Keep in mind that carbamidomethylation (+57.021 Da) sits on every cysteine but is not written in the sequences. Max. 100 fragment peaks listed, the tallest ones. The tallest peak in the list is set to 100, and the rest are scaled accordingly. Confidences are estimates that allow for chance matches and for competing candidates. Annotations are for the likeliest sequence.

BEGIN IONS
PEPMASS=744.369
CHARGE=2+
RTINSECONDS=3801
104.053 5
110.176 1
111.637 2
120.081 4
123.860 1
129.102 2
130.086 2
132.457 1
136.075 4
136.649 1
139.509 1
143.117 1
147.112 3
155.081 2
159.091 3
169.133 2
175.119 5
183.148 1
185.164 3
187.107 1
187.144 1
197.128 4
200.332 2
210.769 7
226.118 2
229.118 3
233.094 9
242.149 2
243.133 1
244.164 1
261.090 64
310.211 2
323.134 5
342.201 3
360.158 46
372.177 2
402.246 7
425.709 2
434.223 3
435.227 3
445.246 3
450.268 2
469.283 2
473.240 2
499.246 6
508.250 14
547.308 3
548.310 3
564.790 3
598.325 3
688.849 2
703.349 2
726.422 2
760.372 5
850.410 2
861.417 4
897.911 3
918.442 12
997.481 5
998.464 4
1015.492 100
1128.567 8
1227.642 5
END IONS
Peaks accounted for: 175.119 = y1+ +R, 402.246 = y3+ +NL, 703.349 = y5+ +WD, 760.372 = y6+ +G, 861.417 = y7+ +T, 918.442 = y8+ +G, 1015.492 = y9+ +P, 508.250 = y9++, 1128.567 = y10+ +L, 564.790 = y10++, 1227.642 = y11+ +V, 261.090 = b2+ +ME, 360.158 = b3+ +V, 473.240 = b4+ +L, 372.177 = y6-NH3++, 997.481 = y9-H2O+, 998.464 = y9-NH3+, 499.246 = y9-H2O++, 233.094 = a2+, 445.246 = a4+, 155.081 = int(PG), 229.118 = int(EV), 310.211 = int(VLP), 342.201 = int(EVL), 104.053 = Imm-M, 159.091 = Imm-W
Likeliest peptide: MEVLPGTGWDNLR, 99%
Elemental formula: C65H102N18O20S; Calculated monoisotopic mass: 1486.7238 Da; Intensity explained: 79%; Residues the ladder does not order: M1-E2, W9-D10, N11-L12

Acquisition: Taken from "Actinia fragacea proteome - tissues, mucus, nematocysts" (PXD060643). Biological source: Actinia fragacea. Experimental condition: material: nematocysts; extract: SDT buffer protein extract, trypsin digest. Protease: trypsin. Spectrometer: Q Exactive HF.